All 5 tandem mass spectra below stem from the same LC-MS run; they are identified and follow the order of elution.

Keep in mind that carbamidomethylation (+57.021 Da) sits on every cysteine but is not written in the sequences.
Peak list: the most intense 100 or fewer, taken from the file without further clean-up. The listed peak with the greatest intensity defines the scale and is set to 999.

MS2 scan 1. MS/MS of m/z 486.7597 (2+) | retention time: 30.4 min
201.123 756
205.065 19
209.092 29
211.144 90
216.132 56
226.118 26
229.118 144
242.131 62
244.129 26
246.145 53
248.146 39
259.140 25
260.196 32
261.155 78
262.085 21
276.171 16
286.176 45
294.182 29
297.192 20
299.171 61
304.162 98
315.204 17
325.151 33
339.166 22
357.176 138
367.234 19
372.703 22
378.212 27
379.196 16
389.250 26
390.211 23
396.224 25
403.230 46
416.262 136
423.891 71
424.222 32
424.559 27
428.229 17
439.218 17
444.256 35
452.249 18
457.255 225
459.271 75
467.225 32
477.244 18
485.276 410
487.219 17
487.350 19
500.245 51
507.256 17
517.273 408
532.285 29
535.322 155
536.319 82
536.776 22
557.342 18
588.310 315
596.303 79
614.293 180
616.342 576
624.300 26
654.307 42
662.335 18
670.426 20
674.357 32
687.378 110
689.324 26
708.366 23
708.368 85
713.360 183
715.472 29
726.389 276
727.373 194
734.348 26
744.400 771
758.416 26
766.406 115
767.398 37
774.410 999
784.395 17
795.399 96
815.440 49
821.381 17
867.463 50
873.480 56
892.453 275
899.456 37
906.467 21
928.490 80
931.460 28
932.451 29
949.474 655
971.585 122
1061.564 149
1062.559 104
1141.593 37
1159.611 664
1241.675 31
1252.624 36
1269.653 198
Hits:
1. DIQVNVER (99%)
Formula: C40H69N13O15; Calculated monoisotopic mass: 971.5036 Da; Mass error: +1.3 ppm; Intensity explained: 32%
Fragment annotation: [(201.12, "a2"), (229.12, "b2"), (259.14, "y4^2"), (304.16, "y2"), (339.17, "b3-18"), (357.18, "b3"), (372.70, "y6^2"), (403.23, "y3"), (439.22, "b4-17"), (500.25, "y4-17"), (517.27, "y4"), (616.34, "y5"), (726.39, "y6-18"), (727.37, "y6-17"), (744.40, "y6")]
Another precursor seems to contribute: VAQPLGPSGDFKNK, 3+, precursor 486.60. Ions: y2 261.16, b3 299.17, y3 389.25, b4 396.22, y4 536.32, y6 708.37, y7 795.40, y8 892.45, y9 949.47, y10 1062.56, y11 1159.61

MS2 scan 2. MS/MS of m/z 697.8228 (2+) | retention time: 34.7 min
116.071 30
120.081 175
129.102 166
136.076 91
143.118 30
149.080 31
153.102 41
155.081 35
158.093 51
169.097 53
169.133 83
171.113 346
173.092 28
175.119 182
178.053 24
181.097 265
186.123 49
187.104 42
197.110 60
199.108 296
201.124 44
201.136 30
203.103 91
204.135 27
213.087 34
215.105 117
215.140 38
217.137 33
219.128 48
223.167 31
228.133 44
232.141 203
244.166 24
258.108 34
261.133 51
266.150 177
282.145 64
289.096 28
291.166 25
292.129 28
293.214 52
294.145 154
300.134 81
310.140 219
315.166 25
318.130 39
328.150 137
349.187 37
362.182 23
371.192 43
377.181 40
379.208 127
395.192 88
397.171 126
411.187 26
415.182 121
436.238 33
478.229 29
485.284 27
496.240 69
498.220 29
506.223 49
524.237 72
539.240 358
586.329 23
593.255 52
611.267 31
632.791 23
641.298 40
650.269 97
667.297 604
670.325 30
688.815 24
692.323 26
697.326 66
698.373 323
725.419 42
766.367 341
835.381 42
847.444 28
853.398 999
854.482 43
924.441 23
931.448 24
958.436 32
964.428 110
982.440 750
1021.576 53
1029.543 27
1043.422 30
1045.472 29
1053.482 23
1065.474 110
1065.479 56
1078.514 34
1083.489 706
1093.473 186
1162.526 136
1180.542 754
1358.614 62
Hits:
1. [+42.0106]-ATPTESVQCFGR (99%)
Formula: C58H91N17O21S; Calculated monoisotopic mass: 1393.6296 Da; Mass error: +1.0 ppm; Intensity explained: 69%
Fragment annotation: [(120.08, "imm. F"), (158.09, "y1-17"), (171.11, "int(TP-28)"), (175.12, "y1"), (181.10, "int(TP-18)"), (199.11, "int(TP)"), (215.11, "b2"), (228.13, "int(VQ)"), (232.14, "y2"), (289.10, "int(QC)"), (294.15, "b3-18"), (310.14, "int(PTE-18)"), (315.17, "int(SVQ)"), (318.13, "int(TES)"), (328.15, "int(PTE)"), (362.18, "y3-17"), (379.21, "y3"), (395.19, "b4-18"), (415.18, "int(PTES)"), (524.24, "b5-18"), (539.24, "y4"), (611.27, "b6-18"), (632.79, "y11-17^2"), (641.30, "y11^2"), (650.27, "y5-17"), (667.30, "y5"), (688.82, "precursor-18^2"), (766.37, "y6"), (835.38, "y7-18"), (853.40, "y7"), (964.43, "y8-18"), (982.44, "y8"), (1065.48, "y9-18"), (1083.49, "y9"), (1162.53, "y10-18"), (1180.54, "y10")]

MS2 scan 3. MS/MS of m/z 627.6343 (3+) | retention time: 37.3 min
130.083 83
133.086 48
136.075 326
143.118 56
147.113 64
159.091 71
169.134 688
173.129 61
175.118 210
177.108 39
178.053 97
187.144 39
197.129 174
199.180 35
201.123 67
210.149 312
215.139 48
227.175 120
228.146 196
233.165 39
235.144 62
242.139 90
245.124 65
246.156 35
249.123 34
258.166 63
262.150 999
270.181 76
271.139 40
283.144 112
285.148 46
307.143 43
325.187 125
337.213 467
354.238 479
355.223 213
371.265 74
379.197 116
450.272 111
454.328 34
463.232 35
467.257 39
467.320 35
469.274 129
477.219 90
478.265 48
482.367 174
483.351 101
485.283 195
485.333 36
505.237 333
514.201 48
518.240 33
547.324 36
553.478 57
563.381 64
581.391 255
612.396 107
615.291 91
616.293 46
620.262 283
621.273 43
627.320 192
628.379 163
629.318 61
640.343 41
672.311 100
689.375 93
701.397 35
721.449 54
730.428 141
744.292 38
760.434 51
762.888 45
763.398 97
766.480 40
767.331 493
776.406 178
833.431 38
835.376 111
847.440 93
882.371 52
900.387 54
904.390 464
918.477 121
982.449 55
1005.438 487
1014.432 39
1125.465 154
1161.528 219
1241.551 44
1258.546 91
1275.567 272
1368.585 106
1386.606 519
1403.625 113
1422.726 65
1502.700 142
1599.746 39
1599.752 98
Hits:
1. [-17.0265]-QGLPVQNGVTHFDAGDSR (99%)
Formula: C80H121N25O28; Calculated monoisotopic mass: 1879.8813 Da; Mass error: -0.1 ppm; Intensity explained: 39%
Fragment annotation: [(175.12, "y1"), (245.12, "y2-17"), (262.15, "y2"), (271.14, "int(NGV)"), (325.19, "int(PVQ)"), (379.20, "b4"), (450.27, "a5"), (478.27, "b5"), (505.24, "y5"), (620.26, "y6"), (767.33, "y7"), (904.39, "y8"), (1005.44, "y9"), (1161.53, "y11"), (1258.55, "y12-17"), (1275.57, "y12"), (1386.61, "y13-17"), (1403.63, "y13"), (1502.70, "y14"), (1599.75, "y15")]

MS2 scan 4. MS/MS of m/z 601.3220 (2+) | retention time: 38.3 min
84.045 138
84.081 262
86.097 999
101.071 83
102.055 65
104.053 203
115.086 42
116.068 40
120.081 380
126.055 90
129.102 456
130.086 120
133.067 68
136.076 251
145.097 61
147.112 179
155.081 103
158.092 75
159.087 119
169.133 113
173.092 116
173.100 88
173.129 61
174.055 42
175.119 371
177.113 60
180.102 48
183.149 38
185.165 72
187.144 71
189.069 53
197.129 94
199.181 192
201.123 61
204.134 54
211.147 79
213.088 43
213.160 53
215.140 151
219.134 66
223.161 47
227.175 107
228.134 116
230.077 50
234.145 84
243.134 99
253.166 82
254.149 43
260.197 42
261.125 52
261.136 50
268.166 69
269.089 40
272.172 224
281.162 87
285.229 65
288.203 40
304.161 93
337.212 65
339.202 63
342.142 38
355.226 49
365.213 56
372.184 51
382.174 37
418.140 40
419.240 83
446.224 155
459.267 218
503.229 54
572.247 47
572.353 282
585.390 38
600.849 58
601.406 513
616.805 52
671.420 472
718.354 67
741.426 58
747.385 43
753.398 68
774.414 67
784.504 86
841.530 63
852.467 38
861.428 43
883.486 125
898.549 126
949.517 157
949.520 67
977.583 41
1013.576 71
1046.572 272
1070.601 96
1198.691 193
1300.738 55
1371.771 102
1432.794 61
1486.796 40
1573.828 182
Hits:
1. MGDGGIVIGNLR (99%)
Formula: C50H88N16O16S; Calculated monoisotopic mass: 1200.6285 Da; Mass error: +0.8 ppm; Intensity explained: 29%
Fragment annotation: [(86.10, "imm. L/I"), (104.05, "imm. M"), (158.09, "y1-17"), (175.12, "y1"), (189.07, "b2"), (228.13, "int(GGI)"), (230.08, "int(GDG)"), (288.20, "y2"), (418.14, "b5"), (459.27, "y4"), (572.35, "y5"), (671.42, "y6"), (784.50, "y7"), (841.53, "y8"), (898.55, "y9"), (1013.58, "y10"), (1070.60, "y11")]

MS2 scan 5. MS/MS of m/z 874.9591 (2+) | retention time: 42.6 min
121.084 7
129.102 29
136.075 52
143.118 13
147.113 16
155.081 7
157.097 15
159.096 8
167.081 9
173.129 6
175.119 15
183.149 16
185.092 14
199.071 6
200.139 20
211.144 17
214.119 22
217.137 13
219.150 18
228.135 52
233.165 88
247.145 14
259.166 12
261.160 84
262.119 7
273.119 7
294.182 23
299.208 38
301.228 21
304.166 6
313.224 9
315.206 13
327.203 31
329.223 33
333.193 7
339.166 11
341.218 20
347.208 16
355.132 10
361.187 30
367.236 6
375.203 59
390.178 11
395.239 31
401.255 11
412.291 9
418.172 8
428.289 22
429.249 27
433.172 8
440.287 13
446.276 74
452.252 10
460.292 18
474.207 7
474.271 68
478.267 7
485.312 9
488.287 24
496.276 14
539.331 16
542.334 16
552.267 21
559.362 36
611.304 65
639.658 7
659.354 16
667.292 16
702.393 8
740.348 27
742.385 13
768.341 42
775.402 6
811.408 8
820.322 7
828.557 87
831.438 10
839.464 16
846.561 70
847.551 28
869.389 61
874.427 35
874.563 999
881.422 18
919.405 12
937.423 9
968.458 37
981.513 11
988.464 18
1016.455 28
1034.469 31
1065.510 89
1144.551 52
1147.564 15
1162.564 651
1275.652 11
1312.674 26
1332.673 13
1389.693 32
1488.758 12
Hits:
1. IFVGGIPPSITDEEFK (99%)
Formula: C82H125N17O25; Calculated monoisotopic mass: 1747.9033 Da; Mass error: +0.2 ppm; Intensity explained: 43%
Fragment annotation: [(129.10, "y1-18"), (147.11, "y1"), (157.10, "int(VG)"), (167.08, "int(PS-18)"), (183.15, "int(IP-28)"), (185.09, "int(PS)"), (211.14, "int(IP)"), (214.12, "int(VGG)"), (219.15, "int(FV-28)"), (228.14, "int(GGI)"), (233.17, "a2"), (247.15, "int(FV)"), (261.16, "b2"), (294.18, "y2"), (304.17, "int(FVG)"), (327.20, "int(VGGI)"), (361.19, "int(FVGG)"), (446.28, "a5"), (474.27, "b5"), (496.28, "int(PPSIT)"), (552.27, "y4"), (611.30, "int(PPSITD)"), (667.29, "y5"), (768.34, "y6"), (881.42, "y7"), (968.46, "y8"), (1065.51, "y9"), (1144.55, "y10-18"), (1162.56, "y10"), (1275.65, "y11"), (1332.67, "y12"), (1389.69, "y13"), (1488.76, "y14")]

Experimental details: Sample details: organism: Physcomitrella patens. Digestion enzyme: trypsin. Spectra were acquired on Q Exactive.